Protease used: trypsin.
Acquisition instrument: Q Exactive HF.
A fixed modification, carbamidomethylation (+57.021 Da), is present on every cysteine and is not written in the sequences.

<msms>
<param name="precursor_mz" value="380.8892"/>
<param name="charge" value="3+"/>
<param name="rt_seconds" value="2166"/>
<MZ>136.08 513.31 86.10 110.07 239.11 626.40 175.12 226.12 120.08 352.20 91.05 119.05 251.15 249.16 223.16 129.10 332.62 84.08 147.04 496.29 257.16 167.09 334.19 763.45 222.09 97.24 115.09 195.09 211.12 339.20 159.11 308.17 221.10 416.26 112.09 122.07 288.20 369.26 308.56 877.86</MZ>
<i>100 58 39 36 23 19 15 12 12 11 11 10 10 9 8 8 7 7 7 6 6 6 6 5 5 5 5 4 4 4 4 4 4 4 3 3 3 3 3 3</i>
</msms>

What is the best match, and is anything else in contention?
YLTHLPQIR 99%

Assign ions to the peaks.
136.08 -> Imm-Y | 513.31 -> y4 | 86.10 -> Imm-L/I | 110.07 -> Imm-H | 239.11 -> int TH | 626.40 -> y5 | 175.12 -> y1 | 226.12 -> int PQ | 352.20 -> int LTH | 251.15 -> int HL | 249.16 -> a2 | 223.16 -> int HL-CO | 496.29 -> y4-NH3 | 257.16 -> y4^2 | 334.19 -> int LTH-H2O | 763.45 -> y6 | 211.12 -> int TH-CO | 339.20 -> int LPQ | 221.10 -> int TH-H2O | 416.26 -> y3 | 112.09 -> Imm-R-NH3 | 288.20 -> y2